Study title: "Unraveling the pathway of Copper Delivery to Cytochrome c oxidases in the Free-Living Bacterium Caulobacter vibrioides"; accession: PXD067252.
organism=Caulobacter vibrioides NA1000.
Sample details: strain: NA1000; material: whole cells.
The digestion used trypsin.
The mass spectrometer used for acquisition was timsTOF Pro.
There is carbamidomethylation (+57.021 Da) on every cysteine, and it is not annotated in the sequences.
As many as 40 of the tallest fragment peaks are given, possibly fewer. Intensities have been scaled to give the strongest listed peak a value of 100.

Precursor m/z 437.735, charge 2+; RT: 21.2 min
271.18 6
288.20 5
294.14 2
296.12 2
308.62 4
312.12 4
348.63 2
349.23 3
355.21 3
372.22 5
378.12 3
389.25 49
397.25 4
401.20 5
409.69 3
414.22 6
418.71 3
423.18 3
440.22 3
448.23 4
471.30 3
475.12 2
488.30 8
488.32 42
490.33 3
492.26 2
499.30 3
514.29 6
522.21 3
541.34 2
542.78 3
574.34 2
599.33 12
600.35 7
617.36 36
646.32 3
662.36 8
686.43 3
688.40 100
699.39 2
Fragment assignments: 288.20: y2; 389.25: y3; 488.32: y4; 617.36: y5; 688.40: y6; 271.18: y2-NH3; 372.22: y3-NH3; 401.20: int AEVT
Candidate: GEAEVTLR
Certainty: very strong
Modified residues: none | Calculated mass: 873.4556 Da | Share of listed intensity explained: 67% | Bonds covered: 5 of 7 | Source protein: histidine kinase (CCNA_01352, A0A0H3C728) | Position in protein: 329-336 | Protein's organism: Caulobacter vibrioides | Order not shown by the fragments: G1-E2, L7-R8